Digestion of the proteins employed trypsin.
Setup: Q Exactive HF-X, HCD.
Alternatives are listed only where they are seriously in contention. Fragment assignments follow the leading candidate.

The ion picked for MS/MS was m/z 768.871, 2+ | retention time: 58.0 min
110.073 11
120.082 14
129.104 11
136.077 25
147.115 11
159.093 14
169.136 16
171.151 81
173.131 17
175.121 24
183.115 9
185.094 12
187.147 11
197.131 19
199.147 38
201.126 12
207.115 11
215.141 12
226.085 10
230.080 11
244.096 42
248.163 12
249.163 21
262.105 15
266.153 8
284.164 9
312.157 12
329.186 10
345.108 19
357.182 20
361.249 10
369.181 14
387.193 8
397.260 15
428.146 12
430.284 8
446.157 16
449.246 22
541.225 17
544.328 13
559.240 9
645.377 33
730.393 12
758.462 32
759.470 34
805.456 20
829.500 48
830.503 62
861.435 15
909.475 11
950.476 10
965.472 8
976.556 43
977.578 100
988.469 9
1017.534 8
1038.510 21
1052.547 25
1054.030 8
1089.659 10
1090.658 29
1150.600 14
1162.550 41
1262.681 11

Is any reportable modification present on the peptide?
Modifications to report: none.

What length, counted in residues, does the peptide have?
Length: 13 residues.

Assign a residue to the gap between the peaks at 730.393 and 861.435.
The residue mass of methionine (M) is 131.040, which matches the gap of 131.042.

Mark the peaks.
b3-H2O = 244.096, y9 = 1162.550, b4-H2O = 357.182, b3 = 262.105, y7 = 861.435, y3 = 397.260, imm W = 159.093, imm F = 120.082, y6 = 730.393, imm H = 110.073, y1 = 147.115, y1-H2O = 129.104

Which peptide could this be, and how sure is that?
SSSIWDMAFDHLK
Confidence: confident
Other possibilities: -
Likely interfering peptide: GGDDTLFALTNGVVR, 2+, precursor 767.91. Ions: y1 = 175.121, b3 = 230.080, b4 = 345.108, y4 = 430.284, b5 = 446.157, y5 = 544.328, b6 = 559.240, y6 = 645.377, y7 = 758.462, y8 = 829.500